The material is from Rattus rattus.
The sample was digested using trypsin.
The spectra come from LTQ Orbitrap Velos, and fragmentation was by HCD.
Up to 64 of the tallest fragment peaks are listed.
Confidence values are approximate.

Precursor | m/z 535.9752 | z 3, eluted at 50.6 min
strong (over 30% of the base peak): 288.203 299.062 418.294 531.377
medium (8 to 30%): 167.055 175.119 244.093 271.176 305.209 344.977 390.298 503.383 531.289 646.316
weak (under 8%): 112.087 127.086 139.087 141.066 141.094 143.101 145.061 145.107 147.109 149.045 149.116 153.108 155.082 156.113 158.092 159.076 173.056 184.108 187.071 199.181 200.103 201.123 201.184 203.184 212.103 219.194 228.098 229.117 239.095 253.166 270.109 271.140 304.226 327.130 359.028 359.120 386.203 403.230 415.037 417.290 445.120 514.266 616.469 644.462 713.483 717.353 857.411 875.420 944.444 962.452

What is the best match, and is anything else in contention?
(+304.21)-LLLSGTADGADLR (very high)

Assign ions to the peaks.
* 112.087 = R-17 immonium
* 141.066 = int(GT-18)
* 145.061 = int(SG)
* 158.092 = y1-17
* 159.076 = int(GT)
* 173.056 = int(DG)
* 175.119 = y1
* 187.071 = int(AD)
* 201.123 = int(LS)
* 229.117 = int(DL)
* 244.093 = int(ADG)
* 271.176 = y2-17
* 288.203 = y2
* 305.209 = intact tag
* 359.120 = int(DGAD)
* 386.203 = y3-17
* 390.298 = a1
* 403.230 = y3
* 418.294 = b1
* 503.383 = a2
* 514.266 = y5-17
* 531.289 = y5
* 531.377 = b2
* 616.469 = a3
* 644.462 = b3
* 646.316 = y6
* 713.483 = b4-18
* 717.353 = y7
* 857.411 = y9-18
* 875.420 = y9
* 944.444 = y10-18
* 962.452 = y10

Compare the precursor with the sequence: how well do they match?
The mass error is -0.2 ppm, as the calculated m/z is 535.9753.

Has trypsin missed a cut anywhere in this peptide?
No.

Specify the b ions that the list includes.
b1, b2 and b3.

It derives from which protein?
Ankyrin repeat domain-containing protein 17 (Ankrd17, A0A8I6AAR9, Rattus norvegicus), residues 138 to 150.